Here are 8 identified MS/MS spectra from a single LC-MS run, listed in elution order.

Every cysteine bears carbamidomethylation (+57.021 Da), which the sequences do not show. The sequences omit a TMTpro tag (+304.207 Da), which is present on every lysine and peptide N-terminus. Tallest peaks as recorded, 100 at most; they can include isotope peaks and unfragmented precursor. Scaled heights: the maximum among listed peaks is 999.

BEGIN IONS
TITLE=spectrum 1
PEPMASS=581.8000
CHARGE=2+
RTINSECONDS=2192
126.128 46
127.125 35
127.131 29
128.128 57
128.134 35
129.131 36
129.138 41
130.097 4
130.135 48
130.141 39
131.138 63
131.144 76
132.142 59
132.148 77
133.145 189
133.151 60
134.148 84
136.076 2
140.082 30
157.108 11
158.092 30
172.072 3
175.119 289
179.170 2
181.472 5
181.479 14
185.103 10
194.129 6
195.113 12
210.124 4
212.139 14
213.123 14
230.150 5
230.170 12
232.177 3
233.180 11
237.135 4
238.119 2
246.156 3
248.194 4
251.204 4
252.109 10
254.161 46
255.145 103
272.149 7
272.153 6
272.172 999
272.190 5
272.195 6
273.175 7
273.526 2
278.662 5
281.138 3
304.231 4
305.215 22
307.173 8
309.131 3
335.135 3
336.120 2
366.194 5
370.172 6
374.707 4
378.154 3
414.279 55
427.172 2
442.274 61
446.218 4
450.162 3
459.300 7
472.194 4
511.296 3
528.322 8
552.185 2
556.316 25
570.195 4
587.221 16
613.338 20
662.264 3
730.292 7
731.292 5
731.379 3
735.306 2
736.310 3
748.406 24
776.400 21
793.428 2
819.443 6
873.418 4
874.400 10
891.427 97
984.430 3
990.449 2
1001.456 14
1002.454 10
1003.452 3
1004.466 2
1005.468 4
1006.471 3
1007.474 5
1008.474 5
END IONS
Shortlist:
  HNGYDPR (99%)
Elemental formula: C44[13C]7H76N14[15N]2O15 | Calculated mass: 1161.5852 Da | Error: +0.2 ppm | Bonds covered: 6 of 6 | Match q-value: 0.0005
Ion assignments:
m/z 126.13: reporter
m/z 127.13: reporter
m/z 127.13: reporter
m/z 128.13: reporter
m/z 128.13: reporter
m/z 129.13: reporter
m/z 129.14: reporter
m/z 130.14: reporter
m/z 130.14: reporter
m/z 131.14: reporter
m/z 131.14: reporter
m/z 132.14: reporter
m/z 132.15: reporter
m/z 133.15: reporter
m/z 133.15: reporter
m/z 134.15: reporter
m/z 136.08: immonium Y
m/z 157.11: y1-H2O
m/z 158.09: y1-NH3
m/z 172.07: internal NG
m/z 175.12: y1
m/z 254.16: y2-H2O
m/z 255.15: y2-NH3
m/z 272.17: y2
m/z 273.18: y2 M+1
m/z 305.22: tag ion
m/z 335.14: internal NGY
m/z 336.12: internal GYD
m/z 370.17: y3-NH3
m/z 414.28: a1
m/z 442.27: b1
m/z 446.22: b5++
m/z 450.16: internal NGYD
m/z 528.32: a2
m/z 556.32: b2
m/z 613.34: b3
m/z 748.41: a4
m/z 776.40: b4
m/z 873.42: b5-H2O
m/z 874.40: b5-NH3
m/z 891.43: b5

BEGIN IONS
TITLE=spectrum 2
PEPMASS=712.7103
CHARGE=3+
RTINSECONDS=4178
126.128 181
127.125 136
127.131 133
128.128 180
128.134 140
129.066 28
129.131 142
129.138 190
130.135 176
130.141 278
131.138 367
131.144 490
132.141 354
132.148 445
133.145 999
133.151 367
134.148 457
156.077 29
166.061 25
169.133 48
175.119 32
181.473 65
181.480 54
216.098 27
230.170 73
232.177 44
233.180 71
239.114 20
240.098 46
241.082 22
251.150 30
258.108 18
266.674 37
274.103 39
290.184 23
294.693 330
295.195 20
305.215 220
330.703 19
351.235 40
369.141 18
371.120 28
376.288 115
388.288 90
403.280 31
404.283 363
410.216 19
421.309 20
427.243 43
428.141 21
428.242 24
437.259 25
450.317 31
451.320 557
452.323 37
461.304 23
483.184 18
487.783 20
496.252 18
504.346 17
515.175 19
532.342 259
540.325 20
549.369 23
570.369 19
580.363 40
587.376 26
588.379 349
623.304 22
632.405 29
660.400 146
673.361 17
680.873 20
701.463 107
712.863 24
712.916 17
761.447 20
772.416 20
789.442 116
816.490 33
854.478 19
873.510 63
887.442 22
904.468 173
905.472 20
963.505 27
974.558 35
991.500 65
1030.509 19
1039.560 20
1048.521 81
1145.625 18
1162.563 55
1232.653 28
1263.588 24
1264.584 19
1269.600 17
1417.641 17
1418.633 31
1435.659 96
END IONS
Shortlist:
  VQQEDSGNTGDIHK (99%)
Elemental formula: C77[13C]14H148N22[15N]4O32 | Calculated mass: 2135.1104 Da | Error: -0.6 ppm | Bonds covered: 13 of 13 | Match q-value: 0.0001
Ion assignments:
m/z 126.13: reporter
m/z 127.13: reporter
m/z 127.13: reporter
m/z 128.13: reporter
m/z 128.13: reporter
m/z 129.13: reporter
m/z 129.14: reporter
m/z 130.14: reporter
m/z 130.14: reporter
m/z 131.14: reporter
m/z 131.14: reporter
m/z 132.14: reporter
m/z 132.15: reporter
m/z 133.15: reporter
m/z 133.15: reporter
m/z 134.15: reporter
m/z 216.10: internal NT
m/z 240.10: internal QE-H2O
m/z 251.15: internal IH
m/z 258.11: internal QE
m/z 274.10: internal TGD
m/z 294.69: y2++
m/z 295.20: y2++ M+1
m/z 305.22: tag ion
m/z 351.24: y3++
m/z 376.29: a1
m/z 404.28: b1
m/z 437.26: y5++
m/z 451.32: y1
m/z 452.32: y1 M+1
m/z 487.78: y6++
m/z 504.35: a2
m/z 532.34: b2
m/z 570.37: y2-H2O
m/z 588.38: y2
m/z 632.41: a3
m/z 660.40: b3
m/z 701.46: y3
m/z 761.45: a4
m/z 772.42: b4-NH3
m/z 789.44: b4
m/z 816.49: y4
m/z 873.51: y5
m/z 887.44: b5-NH3
m/z 904.47: b5
m/z 905.47: b5 M+1
m/z 963.51: a6
m/z 974.56: y6
m/z 991.50: b6
m/z 1030.51: b7-H2O
m/z 1048.52: b7
m/z 1145.63: y8
m/z 1162.56: b8
m/z 1232.65: y9
m/z 1417.64: b11-H2O
m/z 1418.63: b11-NH3
m/z 1435.66: b11

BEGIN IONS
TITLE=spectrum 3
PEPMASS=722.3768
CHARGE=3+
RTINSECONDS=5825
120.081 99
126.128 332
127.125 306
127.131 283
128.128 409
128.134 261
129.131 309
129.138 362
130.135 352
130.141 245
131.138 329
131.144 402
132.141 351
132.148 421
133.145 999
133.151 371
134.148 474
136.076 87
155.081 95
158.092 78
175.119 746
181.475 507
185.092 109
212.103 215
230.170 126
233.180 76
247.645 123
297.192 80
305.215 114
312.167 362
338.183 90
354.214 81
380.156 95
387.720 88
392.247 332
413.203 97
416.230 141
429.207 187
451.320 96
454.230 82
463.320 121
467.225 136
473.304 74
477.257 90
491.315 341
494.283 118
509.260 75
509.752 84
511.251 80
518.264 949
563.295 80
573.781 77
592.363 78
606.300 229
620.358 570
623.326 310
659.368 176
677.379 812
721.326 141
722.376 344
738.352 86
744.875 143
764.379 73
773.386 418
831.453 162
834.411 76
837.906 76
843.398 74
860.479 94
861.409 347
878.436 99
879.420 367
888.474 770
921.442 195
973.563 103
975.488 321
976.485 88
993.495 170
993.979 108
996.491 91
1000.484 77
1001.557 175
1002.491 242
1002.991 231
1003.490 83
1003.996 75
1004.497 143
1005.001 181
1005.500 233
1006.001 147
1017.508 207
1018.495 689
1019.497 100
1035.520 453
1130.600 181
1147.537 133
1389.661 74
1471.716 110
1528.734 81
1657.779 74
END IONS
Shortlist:
  SVEGPGGLEPSLDEYRR (99%)
Elemental formula: C87[13C]7H150N24[15N]2O32 | Calculated mass: 2164.1085 Da | Error: +0.0 ppm | Bonds covered: 12 of 16 | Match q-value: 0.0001
Ion assignments:
m/z 126.13: reporter
m/z 127.13: reporter
m/z 127.13: reporter
m/z 128.13: reporter
m/z 128.13: reporter
m/z 129.13: reporter
m/z 129.14: reporter
m/z 130.14: reporter
m/z 130.14: reporter
m/z 131.14: reporter
m/z 131.14: reporter
m/z 132.14: reporter
m/z 132.15: reporter
m/z 133.15: reporter
m/z 133.15: reporter
m/z 134.15: reporter
m/z 136.08: immonium Y
m/z 155.08: internal GP
m/z 158.09: y1-NH3
m/z 175.12: y1
m/z 185.09: internal PS
m/z 212.10: internal GPG
m/z 247.65: y3++
m/z 305.22: tag ion
m/z 312.17: y4++
m/z 392.25: b1
m/z 413.20: internal PSLD
m/z 454.23: internal PGGLE
m/z 463.32: a2
m/z 473.30: b2-H2O
m/z 477.26: y3-NH3
m/z 491.32: b2
m/z 494.28: y3
m/z 509.26: y8-H2O++
m/z 509.75: y8-NH3++
m/z 518.26: y8++
m/z 573.78: y9-H2O++
m/z 592.36: a3
m/z 606.30: y4-NH3
m/z 620.36: b3
m/z 623.33: y4
m/z 659.37: b4-H2O
m/z 677.38: b4
m/z 722.38: p+++
m/z 738.35: y5
m/z 744.88: y13++
m/z 764.38: y14-H2O++
m/z 773.39: y14++
m/z 831.45: b6
m/z 834.41: y6-NH3
m/z 837.91: y15++
m/z 860.48: a7
m/z 878.44: y16-H2O++
m/z 888.47: b7
m/z 921.44: y7-NH3
m/z 973.56: a8
m/z 1001.56: b8
m/z 1017.51: y8-H2O
m/z 1018.50: y8-NH3
m/z 1019.50: y8-NH3 M+1
m/z 1035.52: y8
m/z 1130.60: b9
m/z 1147.54: y9-NH3
m/z 1471.72: y13-NH3
m/z 1528.73: y14-NH3
m/z 1657.78: y15-NH3

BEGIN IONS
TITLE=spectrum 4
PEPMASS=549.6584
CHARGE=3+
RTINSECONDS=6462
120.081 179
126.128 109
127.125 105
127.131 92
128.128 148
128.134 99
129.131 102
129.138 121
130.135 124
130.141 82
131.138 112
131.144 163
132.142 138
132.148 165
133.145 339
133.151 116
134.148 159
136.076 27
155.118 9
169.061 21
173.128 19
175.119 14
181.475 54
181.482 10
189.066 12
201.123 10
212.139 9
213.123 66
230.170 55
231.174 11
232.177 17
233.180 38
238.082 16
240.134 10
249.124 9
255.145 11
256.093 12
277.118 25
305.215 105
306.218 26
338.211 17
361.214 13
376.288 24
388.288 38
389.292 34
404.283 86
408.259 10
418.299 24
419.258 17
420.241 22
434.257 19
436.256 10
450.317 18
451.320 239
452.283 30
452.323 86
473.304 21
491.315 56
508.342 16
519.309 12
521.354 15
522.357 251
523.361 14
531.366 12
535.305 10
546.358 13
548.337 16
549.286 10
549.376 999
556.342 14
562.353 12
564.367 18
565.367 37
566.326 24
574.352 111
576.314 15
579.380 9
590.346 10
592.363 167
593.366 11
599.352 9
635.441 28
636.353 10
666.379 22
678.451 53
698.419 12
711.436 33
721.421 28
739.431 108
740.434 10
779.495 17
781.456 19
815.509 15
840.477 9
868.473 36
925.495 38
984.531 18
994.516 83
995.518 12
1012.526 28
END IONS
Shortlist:
  VSTFEGSLAK (99%)
Elemental formula: C62[13C]14H125N13[15N]4O22 | Calculated mass: 1645.9536 Da | Error: -0.1 ppm | Bonds covered: 9 of 9 | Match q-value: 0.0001
Ion assignments:
m/z 120.08: immonium F
m/z 126.13: reporter
m/z 127.13: reporter
m/z 127.13: reporter
m/z 128.13: reporter
m/z 128.13: reporter
m/z 129.13: reporter
m/z 129.14: reporter
m/z 130.14: reporter
m/z 130.14: reporter
m/z 131.14: reporter
m/z 131.14: reporter
m/z 132.14: reporter
m/z 132.15: reporter
m/z 133.15: reporter
m/z 133.15: reporter
m/z 134.15: reporter
m/z 173.13: internal SL-CO
m/z 201.12: internal SL
m/z 249.12: internal TF
m/z 277.12: internal FE
m/z 305.22: tag ion
m/z 306.22: tag ion M+1
m/z 376.29: a1
m/z 404.28: b1
m/z 451.32: y1
m/z 452.32: y1 M+1
m/z 473.30: b2-H2O
m/z 491.32: b2
m/z 522.36: y2
m/z 523.36: y2 M+1
m/z 564.37: a3
m/z 574.35: b3-H2O
m/z 592.36: b3
m/z 593.37: b3 M+1
m/z 635.44: y3
m/z 711.44: a4
m/z 721.42: b4-H2O
m/z 739.43: b4
m/z 740.43: b4 M+1
m/z 779.50: y5
m/z 840.48: a5
m/z 868.47: b5
m/z 925.50: b6
m/z 984.53: a7
m/z 994.52: b7-H2O
m/z 995.52: b7-H2O M+1
m/z 1012.53: b7

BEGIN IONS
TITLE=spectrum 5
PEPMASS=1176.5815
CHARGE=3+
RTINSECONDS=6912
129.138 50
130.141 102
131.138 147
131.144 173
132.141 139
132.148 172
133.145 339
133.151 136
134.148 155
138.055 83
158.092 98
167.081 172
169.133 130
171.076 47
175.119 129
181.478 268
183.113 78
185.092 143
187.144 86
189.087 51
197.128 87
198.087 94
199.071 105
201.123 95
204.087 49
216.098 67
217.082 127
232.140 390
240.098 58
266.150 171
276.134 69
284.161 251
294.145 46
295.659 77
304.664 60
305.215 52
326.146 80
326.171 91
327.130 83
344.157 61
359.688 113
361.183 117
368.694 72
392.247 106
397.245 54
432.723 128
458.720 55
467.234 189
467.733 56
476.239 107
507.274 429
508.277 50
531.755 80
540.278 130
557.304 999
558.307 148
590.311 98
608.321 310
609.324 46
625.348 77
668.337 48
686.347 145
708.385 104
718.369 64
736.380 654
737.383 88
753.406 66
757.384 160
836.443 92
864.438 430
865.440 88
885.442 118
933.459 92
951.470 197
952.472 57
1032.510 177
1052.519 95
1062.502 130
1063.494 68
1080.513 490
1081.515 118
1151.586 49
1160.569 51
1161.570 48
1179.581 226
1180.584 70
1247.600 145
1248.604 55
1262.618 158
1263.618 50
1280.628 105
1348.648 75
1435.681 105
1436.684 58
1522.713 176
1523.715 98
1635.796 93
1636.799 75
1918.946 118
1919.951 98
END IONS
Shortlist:
  SDTQQSEVTLSEPSVLSSTSQFQAEPVEGR (99%)
Elemental formula: C142[13C]7H240N38[15N]2O58 | Calculated mass: 3526.7236 Da | Error: -0.3 ppm | Bonds covered: 24 of 29 | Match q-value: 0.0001
Ion assignments:
m/z 129.14: reporter
m/z 130.14: reporter
m/z 131.14: reporter
m/z 131.14: reporter
m/z 132.14: reporter
m/z 132.15: reporter
m/z 133.15: reporter
m/z 133.15: reporter
m/z 134.15: reporter
m/z 158.09: y1-NH3
m/z 167.08: internal PS-H2O
m/z 169.13: internal PV-CO
m/z 171.08: internal ST-H2O
m/z 175.12: y1
m/z 183.11: internal VT-H2O
m/z 185.09: internal PS
m/z 189.09: internal ST
m/z 197.13: internal PV
m/z 198.09: internal QS-H2O
m/z 199.07: internal DT-H2O
m/z 201.12: internal VT
m/z 216.10: internal QS
m/z 217.08: internal DT
m/z 232.14: y2
m/z 266.15: internal PSV-H2O
m/z 276.13: internal QF
m/z 284.16: internal PSV
m/z 305.22: tag ion
m/z 326.17: internal EPV
m/z 344.16: y3-NH3
m/z 361.18: y3
m/z 392.25: b1
m/z 397.25: internal PSVL
m/z 507.27: b2
m/z 508.28: b2 M+1
m/z 540.28: y5-NH3
m/z 557.30: y5
m/z 558.31: y5 M+1
m/z 590.31: b3-H2O
m/z 608.32: b3
m/z 609.32: b3 M+1
m/z 668.34: y6-H2O
m/z 686.35: y6
m/z 708.39: a4
m/z 718.37: b4-H2O
m/z 736.38: b4
m/z 737.38: b4 M+1
m/z 757.38: y7
m/z 836.44: a5
m/z 864.44: b5
m/z 865.44: b5 M+1
m/z 885.44: y8
m/z 933.46: b6-H2O
m/z 951.47: b6
m/z 952.47: b6 M+1
m/z 1032.51: y9
m/z 1052.52: a7
m/z 1062.50: b7-H2O
m/z 1080.51: b7
m/z 1081.52: b7 M+1
m/z 1151.59: a8
m/z 1160.57: y10
m/z 1161.57: y10 M+1
m/z 1179.58: b8
m/z 1180.58: b8 M+1
m/z 1247.60: y11
m/z 1248.60: y11 M+1
m/z 1262.62: b9-H2O
m/z 1263.62: b9-H2O M+1
m/z 1280.63: b9
m/z 1348.65: y12
m/z 1435.68: y13
m/z 1436.68: y13 M+1
m/z 1522.71: y14
m/z 1523.72: y14 M+1
m/z 1635.80: y15
m/z 1636.80: y15 M+1
m/z 1918.95: y18
m/z 1919.95: y18 M+1

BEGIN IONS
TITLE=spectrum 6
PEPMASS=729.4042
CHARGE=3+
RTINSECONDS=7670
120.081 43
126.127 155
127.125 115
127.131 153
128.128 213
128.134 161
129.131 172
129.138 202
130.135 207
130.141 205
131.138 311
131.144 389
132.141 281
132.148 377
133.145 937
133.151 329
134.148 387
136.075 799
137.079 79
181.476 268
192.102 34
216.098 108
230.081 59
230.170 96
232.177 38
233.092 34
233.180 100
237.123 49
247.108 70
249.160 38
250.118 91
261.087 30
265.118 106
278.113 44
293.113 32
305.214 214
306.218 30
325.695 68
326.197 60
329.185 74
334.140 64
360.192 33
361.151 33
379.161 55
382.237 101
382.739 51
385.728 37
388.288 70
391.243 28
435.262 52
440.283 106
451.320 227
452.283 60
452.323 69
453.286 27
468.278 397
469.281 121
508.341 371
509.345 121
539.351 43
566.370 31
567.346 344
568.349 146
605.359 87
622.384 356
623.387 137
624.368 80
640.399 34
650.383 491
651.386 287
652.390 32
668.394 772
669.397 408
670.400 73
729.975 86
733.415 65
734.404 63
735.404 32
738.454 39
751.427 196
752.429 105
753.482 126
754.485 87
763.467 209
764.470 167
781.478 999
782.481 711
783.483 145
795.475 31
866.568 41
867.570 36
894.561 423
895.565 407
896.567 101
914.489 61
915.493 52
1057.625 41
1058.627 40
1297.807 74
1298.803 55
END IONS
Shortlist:
  YVTLIYTNYENGK (99%)
Elemental formula: C89[13C]14H158N18[15N]4O29 | Calculated mass: 2185.1916 Da | Error: -0.4 ppm | Bonds covered: 11 of 12 | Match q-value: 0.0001
Ion assignments:
m/z 126.13: reporter
m/z 127.13: reporter
m/z 127.13: reporter
m/z 128.13: reporter
m/z 128.13: reporter
m/z 129.13: reporter
m/z 129.14: reporter
m/z 130.14: reporter
m/z 130.14: reporter
m/z 131.14: reporter
m/z 131.14: reporter
m/z 132.14: reporter
m/z 132.15: reporter
m/z 133.15: reporter
m/z 133.15: reporter
m/z 134.15: reporter
m/z 136.08: immonium Y
m/z 137.08: immonium Y M+1
m/z 216.10: internal TN
m/z 237.12: internal YT-CO
m/z 247.11: internal YT-H2O
m/z 250.12: internal NY-CO
m/z 265.12: internal YT
m/z 278.11: internal NY
m/z 293.11: internal YE
m/z 305.21: tag ion
m/z 306.22: tag ion M+1
m/z 361.15: internal YTN-H2O
m/z 379.16: internal YTN
m/z 440.28: a1
m/z 451.32: y1
m/z 452.32: y1 M+1
m/z 468.28: b1
m/z 469.28: b1 M+1
m/z 508.34: y2
m/z 509.35: y2 M+1
m/z 539.35: a2
m/z 567.35: b2
m/z 568.35: b2 M+1
m/z 605.36: y3-NH3
m/z 622.38: y3
m/z 623.39: y3 M+1
m/z 640.40: a3
m/z 650.38: b3-H2O
m/z 651.39: b3-H2O M+1
m/z 652.39: b3-H2O M+2
m/z 668.39: b3
m/z 669.40: b3 M+1
m/z 670.40: b3 M+2
m/z 733.42: y4-H2O
m/z 734.40: y4-NH3
m/z 735.40: y4-NH3 M+1
m/z 751.43: y4
m/z 752.43: y4 M+1
m/z 753.48: a4
m/z 754.49: a4 M+1
m/z 763.47: b4-H2O
m/z 764.47: b4-H2O M+1
m/z 781.48: b4
m/z 782.48: b4 M+1
m/z 783.48: b4 M+2
m/z 866.57: a5
m/z 867.57: a5 M+1
m/z 894.56: b5
m/z 895.57: b5 M+1
m/z 896.57: b5 M+2
m/z 914.49: y5
m/z 915.49: y5 M+1
m/z 1057.63: b6
m/z 1058.63: b6 M+1

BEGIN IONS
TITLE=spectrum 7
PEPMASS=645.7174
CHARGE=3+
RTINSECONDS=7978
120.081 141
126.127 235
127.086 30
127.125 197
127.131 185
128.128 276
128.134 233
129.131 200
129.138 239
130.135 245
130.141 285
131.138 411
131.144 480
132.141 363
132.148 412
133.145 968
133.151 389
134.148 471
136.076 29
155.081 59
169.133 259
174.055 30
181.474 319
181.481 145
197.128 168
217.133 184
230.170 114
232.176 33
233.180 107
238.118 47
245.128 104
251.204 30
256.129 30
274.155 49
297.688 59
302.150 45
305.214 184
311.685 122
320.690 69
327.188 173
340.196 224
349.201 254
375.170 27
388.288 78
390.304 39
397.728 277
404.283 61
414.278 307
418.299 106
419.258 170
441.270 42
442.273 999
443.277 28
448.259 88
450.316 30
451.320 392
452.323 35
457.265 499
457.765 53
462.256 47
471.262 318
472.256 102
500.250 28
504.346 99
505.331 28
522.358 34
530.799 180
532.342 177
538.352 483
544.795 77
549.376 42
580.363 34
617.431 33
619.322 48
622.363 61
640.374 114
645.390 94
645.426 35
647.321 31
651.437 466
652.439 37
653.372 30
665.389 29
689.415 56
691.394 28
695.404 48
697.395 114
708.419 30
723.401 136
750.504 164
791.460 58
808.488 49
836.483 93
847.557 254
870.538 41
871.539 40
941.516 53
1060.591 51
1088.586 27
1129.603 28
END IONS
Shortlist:
  HPTGPFFPVLSK (99%)
Elemental formula: C81[13C]14H145N17[15N]4O21 | Calculated mass: 1934.1275 Da | Error: +1.5 ppm | Bonds covered: 10 of 11 | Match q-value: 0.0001
Ion assignments:
m/z 120.08: immonium F
m/z 126.13: reporter
m/z 127.09: internal GP-CO
m/z 127.13: reporter
m/z 127.13: reporter
m/z 128.13: reporter
m/z 128.13: reporter
m/z 129.13: reporter
m/z 129.14: reporter
m/z 130.14: reporter
m/z 130.14: reporter
m/z 131.14: reporter
m/z 131.14: reporter
m/z 132.14: reporter
m/z 132.15: reporter
m/z 133.15: reporter
m/z 133.15: reporter
m/z 134.15: reporter
m/z 155.08: internal GP
m/z 169.13: internal PV-CO
m/z 197.13: internal PV
m/z 217.13: internal PF-CO
m/z 238.12: internal PTG-H2O
m/z 245.13: internal PF
m/z 256.13: internal PTG
m/z 302.15: internal GPF
m/z 305.21: tag ion
m/z 311.69: b3-H2O++
m/z 320.69: b3++
m/z 340.20: b4-H2O++
m/z 349.20: b4++
m/z 397.73: b5++
m/z 414.28: a1
m/z 442.27: b1
m/z 443.28: b1 M+1
m/z 451.32: y1
m/z 452.32: y1 M+1
m/z 462.26: b6-H2O++
m/z 471.26: b6++
m/z 500.25: internal PTGPF
m/z 538.35: y2
m/z 544.80: b7++
m/z 622.36: b3-H2O
m/z 640.37: b3
m/z 647.32: internal PTGPFF
m/z 651.44: y3
m/z 652.44: y3 M+1
m/z 697.40: b4
m/z 750.50: y4
m/z 847.56: y5
m/z 941.52: b6
m/z 1060.59: a7
m/z 1088.59: b7

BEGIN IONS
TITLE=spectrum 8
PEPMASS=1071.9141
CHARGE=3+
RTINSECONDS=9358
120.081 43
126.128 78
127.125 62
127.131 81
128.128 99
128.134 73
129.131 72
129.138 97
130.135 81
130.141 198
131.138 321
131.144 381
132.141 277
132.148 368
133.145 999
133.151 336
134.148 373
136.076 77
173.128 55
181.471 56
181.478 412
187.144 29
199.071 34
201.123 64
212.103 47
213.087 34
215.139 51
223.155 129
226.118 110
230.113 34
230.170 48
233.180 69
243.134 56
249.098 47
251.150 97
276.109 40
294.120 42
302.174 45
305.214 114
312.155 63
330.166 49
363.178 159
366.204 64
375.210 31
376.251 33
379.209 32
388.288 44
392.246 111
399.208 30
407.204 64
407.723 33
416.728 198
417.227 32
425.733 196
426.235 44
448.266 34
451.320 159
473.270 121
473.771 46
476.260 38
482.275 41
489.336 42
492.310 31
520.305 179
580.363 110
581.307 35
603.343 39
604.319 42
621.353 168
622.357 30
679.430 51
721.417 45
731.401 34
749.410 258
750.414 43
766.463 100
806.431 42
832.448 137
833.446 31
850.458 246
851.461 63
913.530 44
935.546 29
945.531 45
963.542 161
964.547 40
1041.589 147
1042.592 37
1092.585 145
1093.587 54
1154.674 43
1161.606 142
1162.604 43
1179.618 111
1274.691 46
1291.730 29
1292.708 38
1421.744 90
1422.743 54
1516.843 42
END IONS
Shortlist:
  SQTQTLESLEYIPQHIGAFSVEK (99%)
Elemental formula: C132[13C]14H231N31[15N]4O45 | Calculated mass: 3212.7214 Da | Error: -0.3 ppm | Bonds covered: 19 of 22 | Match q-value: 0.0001
Ion assignments:
m/z 120.08: immonium F
m/z 126.13: reporter
m/z 127.13: reporter
m/z 127.13: reporter
m/z 128.13: reporter
m/z 128.13: reporter
m/z 129.13: reporter
m/z 129.14: reporter
m/z 130.14: reporter
m/z 130.14: reporter
m/z 131.14: reporter
m/z 131.14: reporter
m/z 132.14: reporter
m/z 132.15: reporter
m/z 133.15: reporter
m/z 133.15: reporter
m/z 134.15: reporter
m/z 136.08: immonium Y
m/z 173.13: internal SL-CO
m/z 187.14: internal TL-CO
m/z 201.12: internal SL
m/z 212.10: internal QT-H2O
m/z 215.14: internal TL
m/z 223.16: internal HI-CO
m/z 226.12: internal PQ
m/z 230.11: internal QT
m/z 243.13: internal LE
m/z 251.15: internal HI
m/z 305.21: tag ion
m/z 312.16: internal LES-H2O
m/z 330.17: internal LES
m/z 363.18: internal PQH
m/z 379.21: internal QHI
m/z 392.25: b1
m/z 448.27: y5-H2O++
m/z 451.32: y1
m/z 476.26: internal IPQH
m/z 492.31: a2
m/z 520.31: b2
m/z 580.36: y2
m/z 603.34: b3-H2O
m/z 604.32: internal PQHIGA
m/z 621.35: b3
m/z 622.36: b3 M+1
m/z 679.43: y3
m/z 721.42: a4
m/z 731.40: b4-H2O
m/z 749.41: b4
m/z 750.41: b4 M+1
m/z 766.46: y4
m/z 832.45: b5-H2O
m/z 833.45: b5-H2O M+1
m/z 850.46: b5
m/z 851.46: b5 M+1
m/z 913.53: y5
m/z 935.55: a6
m/z 945.53: b6-H2O
m/z 963.54: b6
m/z 964.55: b6 M+1
m/z 1041.59: y7
m/z 1042.59: y7 M+1
m/z 1092.59: b7
m/z 1093.59: b7 M+1
m/z 1154.67: y8
m/z 1161.61: b8-H2O
m/z 1162.60: b8-H2O M+1
m/z 1179.62: b8
m/z 1274.69: b9-H2O
m/z 1291.73: y9
m/z 1292.71: b9
m/z 1421.74: b10
m/z 1422.74: b10 M+1
m/z 1516.84: y11

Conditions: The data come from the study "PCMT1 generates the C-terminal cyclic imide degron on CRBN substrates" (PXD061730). Organisms in this study: Homo sapiens and Mus musculus. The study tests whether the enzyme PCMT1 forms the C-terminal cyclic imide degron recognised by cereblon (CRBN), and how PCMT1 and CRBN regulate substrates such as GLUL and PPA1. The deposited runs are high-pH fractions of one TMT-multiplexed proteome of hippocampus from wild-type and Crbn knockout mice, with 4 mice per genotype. Sample conditions: run type: fraction series; material: hippocampus; tmt channels: wild type and Crbn knockout mice (4 each); fraction: 14. The digestion used trypsin. These are HCD spectra acquired on Orbitrap Eclipse.